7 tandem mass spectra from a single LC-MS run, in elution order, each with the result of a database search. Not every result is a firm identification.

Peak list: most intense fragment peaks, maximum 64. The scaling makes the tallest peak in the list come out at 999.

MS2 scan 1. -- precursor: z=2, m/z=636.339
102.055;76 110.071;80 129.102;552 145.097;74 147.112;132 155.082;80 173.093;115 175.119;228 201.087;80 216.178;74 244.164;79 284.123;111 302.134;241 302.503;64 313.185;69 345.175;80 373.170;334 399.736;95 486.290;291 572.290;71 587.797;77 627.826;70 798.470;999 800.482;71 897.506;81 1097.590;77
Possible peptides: unknown

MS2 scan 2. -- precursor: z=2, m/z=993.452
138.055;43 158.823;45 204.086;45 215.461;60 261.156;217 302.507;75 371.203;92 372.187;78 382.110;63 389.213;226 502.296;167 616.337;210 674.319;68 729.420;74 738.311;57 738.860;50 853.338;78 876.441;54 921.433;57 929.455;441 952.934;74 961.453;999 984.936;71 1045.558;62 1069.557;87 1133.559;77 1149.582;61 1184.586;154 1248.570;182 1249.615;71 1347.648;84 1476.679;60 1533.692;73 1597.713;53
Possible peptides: not identified

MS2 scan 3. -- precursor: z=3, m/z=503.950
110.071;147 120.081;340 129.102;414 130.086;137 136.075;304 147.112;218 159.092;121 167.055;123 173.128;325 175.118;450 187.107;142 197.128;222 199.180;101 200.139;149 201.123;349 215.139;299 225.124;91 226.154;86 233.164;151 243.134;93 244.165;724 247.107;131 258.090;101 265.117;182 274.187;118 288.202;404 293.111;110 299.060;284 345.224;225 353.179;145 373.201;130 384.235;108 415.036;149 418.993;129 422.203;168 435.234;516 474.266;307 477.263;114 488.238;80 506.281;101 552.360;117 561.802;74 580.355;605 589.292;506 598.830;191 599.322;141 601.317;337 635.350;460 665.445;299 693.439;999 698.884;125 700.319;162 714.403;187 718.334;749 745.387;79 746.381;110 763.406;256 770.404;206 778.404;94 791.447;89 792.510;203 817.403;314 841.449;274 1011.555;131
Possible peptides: {"ISLGQGIAGHVATTGK": "good, 95%"}
Explained peaks:
110.071;147[Imm-H] 120.081;340[?] 129.102;414[y1-H2O] 130.086;137[y1-NH3] 136.075;304[?] 147.112;218[y1] 159.092;121[?] 167.055;123[?] 173.128;325[a2] 175.118;450[?] 187.107;142[y2-NH3] 197.128;222[?] 199.180;101[?] 200.139;149[?] 201.123;349[b2] 215.139;299[?] 225.124;91[?] 226.154;86[?] 233.164;151[?] 243.134;93[?] 244.165;724[?] 247.107;131[?] 258.090;101[?] 265.117;182[?] 274.187;118[?] 288.202;404[?] 293.111;110[?] 299.060;284[?] 345.224;225[?] 353.179;145[?] 373.201;130[?] 384.235;108[?] 415.036;149[?] 418.993;129[?] 422.203;168[?] 435.234;516[?] 474.266;307[?] 477.263;114[y5] 488.238;80[?] 506.281;101[y11 2+] 552.360;117[?] 561.802;74[y12-NH3 2+] 580.355;605[?] 589.292;506[?] 598.830;191[?] 599.322;141[?] 601.317;337[?] 635.350;460[?] 665.445;299[?] 693.439;999[?] 698.884;125[y15 2+] 700.319;162[?] 714.403;187[?] 718.334;749[?] 745.387;79[?] 746.381;110[?] 763.406;256[?] 770.404;206[y8] 778.404;94[?] 791.447;89[?] 792.510;203[?] 817.403;314[?] 841.449;274[y9] 1011.555;131[y11]
Looks chimeric with: NIRPVIVEDEAVR, 3+, precursor 503.95. Ions: y1 175.118, y2 274.187, y3 345.224, b3 384.235, y4 474.266, b5 580.355, y5 589.292, b6 693.439, y6 718.334, b7 792.510, y7 817.403

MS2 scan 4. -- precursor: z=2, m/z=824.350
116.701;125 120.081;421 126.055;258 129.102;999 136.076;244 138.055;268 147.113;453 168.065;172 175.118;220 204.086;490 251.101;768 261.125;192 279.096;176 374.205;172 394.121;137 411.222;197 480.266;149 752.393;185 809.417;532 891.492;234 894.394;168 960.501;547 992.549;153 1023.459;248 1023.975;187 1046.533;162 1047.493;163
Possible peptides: {"DYDSDENGPPFTYK": "fair, 80%", "something unlisted": "speculative, 20%"}
Explained peaks:
116.701;125[?] 120.081;421[Imm-F] 126.055;258[?] 129.102;999[y1-H2O] 136.076;244[Imm-Y] 138.055;268[?] 147.113;453[y1] 168.065;172[?] 175.118;220[?] 204.086;490[?] 251.101;768[a2] 261.125;192[?] 279.096;176[b2] 374.205;172[?] 394.121;137[b3] 411.222;197[y3] 480.266;149[?] 752.393;185[y6] 809.417;532[y7] 891.492;234[?] 894.394;168[?] 960.501;547[?] 992.549;153[?] 1023.459;248[?] 1023.975;187[?] 1046.533;162[?] 1047.493;163[?]

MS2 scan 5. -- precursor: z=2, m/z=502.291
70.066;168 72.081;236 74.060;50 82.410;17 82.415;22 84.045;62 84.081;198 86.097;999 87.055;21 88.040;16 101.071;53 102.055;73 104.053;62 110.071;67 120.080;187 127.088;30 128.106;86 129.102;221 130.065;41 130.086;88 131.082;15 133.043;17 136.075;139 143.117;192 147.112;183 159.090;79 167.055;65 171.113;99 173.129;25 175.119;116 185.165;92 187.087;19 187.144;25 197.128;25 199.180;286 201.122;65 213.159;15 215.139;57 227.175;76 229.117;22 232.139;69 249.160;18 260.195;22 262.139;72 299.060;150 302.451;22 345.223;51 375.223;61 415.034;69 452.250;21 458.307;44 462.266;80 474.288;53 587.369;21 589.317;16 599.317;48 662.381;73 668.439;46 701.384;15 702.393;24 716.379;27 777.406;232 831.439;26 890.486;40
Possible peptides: {"LLDSLSSLR": "good, 85%", "something unlisted": "speculative, 15%"}
Explained peaks:
70.066;168[?] 72.081;236[?] 74.060;50[?] 82.410;17[?] 82.415;22[?] 84.045;62[?] 84.081;198[?] 86.097;999[Imm-L/I] 87.055;21[?] 88.040;16[Imm-D] 101.071;53[?] 102.055;73[?] 104.053;62[?] 110.071;67[?] 120.080;187[?] 127.088;30[?] 128.106;86[?] 129.102;221[?] 130.065;41[?] 130.086;88[?] 131.082;15[?] 133.043;17[?] 136.075;139[?] 143.117;192[?] 147.112;183[?] 159.090;79[?] 167.055;65[?] 171.113;99[?] 173.129;25[?] 175.119;116[y1] 185.165;92[?] 187.087;19[?] 187.144;25[?] 197.128;25[?] 199.180;286[a2] 201.122;65[?] 213.159;15[?] 215.139;57[?] 227.175;76[b2] 229.117;22[?] 232.139;69[?] 249.160;18[?] 260.195;22[?] 262.139;72[?] 299.060;150[?] 302.451;22[?] 345.223;51[?] 375.223;61[?] 415.034;69[?] 452.250;21[?] 458.307;44[?] 462.266;80[y4] 474.288;53[?] 587.369;21[?] 589.317;16[?] 599.317;48[?] 662.381;73[y6] 668.439;46[?] 701.384;15[?] 702.393;24[?] 716.379;27[b7] 777.406;232[y7] 831.439;26[?] 890.486;40[y8]

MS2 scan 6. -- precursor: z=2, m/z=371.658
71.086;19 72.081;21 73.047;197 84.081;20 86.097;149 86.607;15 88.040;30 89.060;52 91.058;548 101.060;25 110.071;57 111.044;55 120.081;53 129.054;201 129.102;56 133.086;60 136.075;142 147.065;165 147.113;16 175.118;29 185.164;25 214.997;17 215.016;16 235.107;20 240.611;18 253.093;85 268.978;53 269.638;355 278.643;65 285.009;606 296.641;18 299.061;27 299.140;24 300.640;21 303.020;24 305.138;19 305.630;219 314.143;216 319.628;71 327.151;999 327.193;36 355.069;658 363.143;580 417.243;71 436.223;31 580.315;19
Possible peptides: no confident match

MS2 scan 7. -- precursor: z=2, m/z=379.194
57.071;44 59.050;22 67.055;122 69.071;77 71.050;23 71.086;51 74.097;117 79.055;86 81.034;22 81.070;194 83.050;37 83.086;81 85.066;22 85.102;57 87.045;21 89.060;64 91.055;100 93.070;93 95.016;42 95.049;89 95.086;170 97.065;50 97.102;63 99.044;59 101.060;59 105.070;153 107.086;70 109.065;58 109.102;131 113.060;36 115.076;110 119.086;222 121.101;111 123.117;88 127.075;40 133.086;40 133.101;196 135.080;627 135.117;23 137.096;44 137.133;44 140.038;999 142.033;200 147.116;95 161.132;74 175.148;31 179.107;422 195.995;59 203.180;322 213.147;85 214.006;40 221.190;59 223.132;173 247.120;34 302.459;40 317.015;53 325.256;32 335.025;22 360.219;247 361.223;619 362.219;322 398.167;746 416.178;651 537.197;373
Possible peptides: unassigned

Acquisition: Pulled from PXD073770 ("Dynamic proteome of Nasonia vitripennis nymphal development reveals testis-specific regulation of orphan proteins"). Sampled organism(s): Nasonia vitripennis. The proteins had been digested by trypsin. Note that the instrument was Q Exactive HF.